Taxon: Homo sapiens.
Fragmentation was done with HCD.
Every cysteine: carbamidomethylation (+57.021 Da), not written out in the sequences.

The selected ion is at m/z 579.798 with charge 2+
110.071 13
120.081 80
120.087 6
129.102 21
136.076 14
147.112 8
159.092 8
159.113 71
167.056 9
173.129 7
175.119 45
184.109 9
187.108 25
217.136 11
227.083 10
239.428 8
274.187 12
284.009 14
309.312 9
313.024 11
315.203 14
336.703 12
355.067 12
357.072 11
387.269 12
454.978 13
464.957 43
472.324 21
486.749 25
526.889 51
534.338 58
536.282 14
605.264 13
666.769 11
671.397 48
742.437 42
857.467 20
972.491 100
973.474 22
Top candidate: SVDDAHFLVR [near certain]
Monoisotopic mass: 1157.5829 Da
Explained intensity: 61%
Taxon: Homo sapiens
Observed mass: 1157.581 Da
Order taken from the database: none
Peak assignments: Imm-H (110.071), Imm-F (120.081), a2 (159.113), y1 (175.119), b2 (187.108), y2 (274.187), y3 (387.269), y8 2+ (486.749), y4 (534.338), y9 2+ (536.282), y5 (671.397), y6 (742.437), y7 (857.467), y8 (972.491)